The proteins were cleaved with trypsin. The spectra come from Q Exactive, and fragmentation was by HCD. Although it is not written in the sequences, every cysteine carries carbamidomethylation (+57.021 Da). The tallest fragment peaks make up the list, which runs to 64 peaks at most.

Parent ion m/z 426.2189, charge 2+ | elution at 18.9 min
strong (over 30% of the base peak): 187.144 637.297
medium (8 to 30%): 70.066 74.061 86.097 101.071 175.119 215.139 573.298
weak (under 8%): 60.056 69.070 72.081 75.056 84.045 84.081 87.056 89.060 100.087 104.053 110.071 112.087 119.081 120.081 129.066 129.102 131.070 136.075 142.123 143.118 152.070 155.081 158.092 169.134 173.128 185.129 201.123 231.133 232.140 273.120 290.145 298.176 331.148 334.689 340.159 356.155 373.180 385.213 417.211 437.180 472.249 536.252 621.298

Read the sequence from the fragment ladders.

The precursor appears at m/z 426.2189 with charge 2+; its neutral mass is 850.423 Da.

Reading the y ions from the C-terminus, with water plus a proton (19.018) as the start:
y1 175.119: +156.101 = R
y2 290.145: +115.026 = D
y3 437.180: +147.035 = M(+15.99)
y4 536.252: +99.072 = V
y5 637.297: +101.045 = T
Step from the last y ion to MH+: 214.13 = perhaps L/I + T (order unknown)

Reading, N- to C-terminus: {214.13}TVM[Oxidation]DR (unresolved stretches are given as masses).

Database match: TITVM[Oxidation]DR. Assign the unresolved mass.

Gap 214.13 -> TI (214.132)
Calculated mass 850.422 Da; observed 850.423 Da.

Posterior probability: 0.99
Interpreted peaks: 72.081 is imm V, 74.061 is a(1), 86.097 is imm L/I, 104.053 is imm M, 112.087 is imm R-NH3, 158.092 is y(1)-NH3, 173.128 is int TV-CO, 175.119 is y(1), 187.144 is a(2), 201.123 is int TV, 215.139 is b(2), 273.120 is y(2)-NH3, 290.145 is y(2), 298.176 is b(3)-H2O, 373.180 is y(3)-CH4SO, 417.211 is parent-H2O++, 437.180 is y(3), 472.249 is y(4)-CH4SO, 536.252 is y(4), 573.298 is y(5)-CH4SO, 637.297 is y(5)